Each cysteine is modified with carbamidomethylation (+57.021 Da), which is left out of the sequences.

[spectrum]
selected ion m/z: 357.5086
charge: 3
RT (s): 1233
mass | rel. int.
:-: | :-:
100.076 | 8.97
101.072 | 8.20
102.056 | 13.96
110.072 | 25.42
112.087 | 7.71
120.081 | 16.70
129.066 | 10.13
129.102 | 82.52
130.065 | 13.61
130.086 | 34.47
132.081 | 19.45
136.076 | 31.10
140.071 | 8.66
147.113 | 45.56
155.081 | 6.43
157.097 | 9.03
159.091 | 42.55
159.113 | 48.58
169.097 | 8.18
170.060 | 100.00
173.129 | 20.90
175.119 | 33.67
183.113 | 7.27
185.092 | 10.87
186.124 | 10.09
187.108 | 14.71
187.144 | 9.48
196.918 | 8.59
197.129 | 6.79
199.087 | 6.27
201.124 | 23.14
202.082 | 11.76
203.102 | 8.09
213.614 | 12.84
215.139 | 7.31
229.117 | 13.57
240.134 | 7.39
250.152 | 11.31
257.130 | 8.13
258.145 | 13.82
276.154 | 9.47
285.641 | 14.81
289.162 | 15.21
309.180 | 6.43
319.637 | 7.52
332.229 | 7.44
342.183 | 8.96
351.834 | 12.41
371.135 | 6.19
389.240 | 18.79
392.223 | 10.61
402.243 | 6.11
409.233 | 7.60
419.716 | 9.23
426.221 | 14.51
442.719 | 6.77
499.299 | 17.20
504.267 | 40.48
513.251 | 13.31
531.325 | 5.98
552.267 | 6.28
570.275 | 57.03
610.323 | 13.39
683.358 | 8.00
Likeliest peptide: WGGSLGSHNR
Certainty: 99%
PTMs: none
Molecular formula: C45H67N17O14
Monoisotopic mass: 1069.5053 Da
Intensity explained: 29%
Protein match: NEDD4-binding protein 2-like 2 (N4BP2L2, Q92802)
Species: Homo sapiens
Ion assignments:
immonium H	110.072
immonium R-NH3	112.087
immonium W	159.091
y(1)	175.119
internal-GGS	202.082
y(3)^2	213.614
internal-GSL-H2O	240.134
y(4)^2	257.130
internal-GSL	258.145
y(5)^2	285.641
y(2)	289.162
y(6)^2	342.183
precursor-NH3^3	351.834
y(3)	426.221
y(9)^2	442.719
y(4)	513.251
y(5)-H2O	552.267
y(5)	570.275
y(6)	683.358

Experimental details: The sample comes from Homo sapiens. Sample conditions: strain: HEK293T; medium: DMEM with 10% fetal calf serum and 2 mM glutamine; method: Q Exactive, HCD, label-free. Proteins were subjected to digestion with trypsin. Peptides were fragmented with HCD.